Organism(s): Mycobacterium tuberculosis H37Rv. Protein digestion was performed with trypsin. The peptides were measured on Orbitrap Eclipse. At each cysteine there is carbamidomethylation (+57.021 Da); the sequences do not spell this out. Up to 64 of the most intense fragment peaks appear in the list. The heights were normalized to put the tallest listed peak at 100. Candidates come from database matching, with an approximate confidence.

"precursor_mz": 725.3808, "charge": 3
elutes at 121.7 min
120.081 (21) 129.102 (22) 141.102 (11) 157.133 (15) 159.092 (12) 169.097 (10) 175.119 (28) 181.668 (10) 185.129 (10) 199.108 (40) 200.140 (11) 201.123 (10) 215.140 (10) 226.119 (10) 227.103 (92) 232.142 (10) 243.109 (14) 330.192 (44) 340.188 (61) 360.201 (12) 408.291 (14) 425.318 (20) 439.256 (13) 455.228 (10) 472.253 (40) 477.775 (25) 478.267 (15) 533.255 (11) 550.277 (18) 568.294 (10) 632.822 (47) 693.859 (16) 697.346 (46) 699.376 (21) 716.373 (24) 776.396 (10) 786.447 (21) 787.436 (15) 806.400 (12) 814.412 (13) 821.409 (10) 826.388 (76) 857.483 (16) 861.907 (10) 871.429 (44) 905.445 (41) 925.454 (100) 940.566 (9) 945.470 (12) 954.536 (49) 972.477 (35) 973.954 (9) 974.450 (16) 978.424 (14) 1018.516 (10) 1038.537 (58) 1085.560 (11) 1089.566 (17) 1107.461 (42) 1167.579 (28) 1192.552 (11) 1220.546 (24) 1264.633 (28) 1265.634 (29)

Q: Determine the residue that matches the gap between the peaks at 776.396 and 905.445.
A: The residue matching the gap of 129.049 is glutamate (E), residue mass 129.043.

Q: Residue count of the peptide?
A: Its length is 20 residues.

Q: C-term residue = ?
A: R, that is, arginine.

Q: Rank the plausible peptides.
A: {"IPYAIAM(ox)ELALTGDNLPAER": "99%"}

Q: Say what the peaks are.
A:
ion	m/z
y1	175.119
y4-NH3	455.228
y4	472.253
y6	699.376
b7	776.396
y7	814.412
y8	871.429
b8	905.445
b9-CH4SO	954.536
y9	972.477
y10	1085.560
b10	1089.566

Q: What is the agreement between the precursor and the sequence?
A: Against the calculated m/z of 725.3769, the error is +5.4 ppm.